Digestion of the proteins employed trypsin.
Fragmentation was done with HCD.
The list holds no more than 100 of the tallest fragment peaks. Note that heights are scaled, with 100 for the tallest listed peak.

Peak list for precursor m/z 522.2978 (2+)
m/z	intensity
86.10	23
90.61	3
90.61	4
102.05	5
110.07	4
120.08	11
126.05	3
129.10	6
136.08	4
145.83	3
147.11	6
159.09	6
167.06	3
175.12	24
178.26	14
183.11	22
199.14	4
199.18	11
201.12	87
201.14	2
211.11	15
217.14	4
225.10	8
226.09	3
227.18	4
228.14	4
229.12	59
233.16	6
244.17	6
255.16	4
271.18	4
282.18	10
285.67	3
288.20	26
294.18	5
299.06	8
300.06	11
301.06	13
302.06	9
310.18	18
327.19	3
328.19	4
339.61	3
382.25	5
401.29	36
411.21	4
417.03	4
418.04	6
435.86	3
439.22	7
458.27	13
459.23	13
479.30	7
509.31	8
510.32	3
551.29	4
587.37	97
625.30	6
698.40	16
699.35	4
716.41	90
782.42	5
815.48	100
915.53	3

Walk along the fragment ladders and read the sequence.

The precursor ion (m/z 522.2978, charge 2+) has a neutral mass of 1042.581 Da.

y ladder, starting at 19.018 for water plus a proton, read from the C-terminus:
y1 175.12: +156.10 = R
y2 288.20: +113.08 = L/I
y3 401.29: +113.09 = L/I
y4 587.37: +186.08 = W
y5 716.41: +129.04 = E
y6 815.48: +99.07 = V
End of the y ladder to MH+: 228.11 = perhaps D + L/I, or E + V, or M + P (order unknown)

The b-ion series, read from the N-terminus, with a start of 1.007 (one proton):
b2 229.12: +228.11 = perhaps D + L/I, or E + V, or M + P (order unknown)
b3 328.19: +99.07 = V

Result: <gap 228.11>VEWLLR, incomplete where a mass is shown. L stands for leucine or isoleucine, which have the same mass.

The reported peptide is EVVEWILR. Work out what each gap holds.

EV weighs 228.111, for the gap of 228.11.
Whole peptide: calculated 1042.581 Da, measured 1042.581.

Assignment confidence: almost certain, 99%
Assigned peaks: 86.10 (imm L/I), 102.05 (a1), 159.09 (imm W), 175.12 (y1), 199.14 (internal VV), 199.18 (internal IL-CO), 201.12 (a2), 211.11 (b2-H2O), 227.18 (internal IL), 229.12 (b2), 271.18 (y2-NH3), 285.67 (y4-NH3++), 288.20 (y2), 294.18 (y4++), 310.18 (b3-H2O), 328.19 (b3), 401.29 (y3), 439.22 (b4-H2O), 587.37 (y4), 625.30 (b5-H2O), 698.40 (y5-H2O), 716.41 (y5), 815.48 (y6)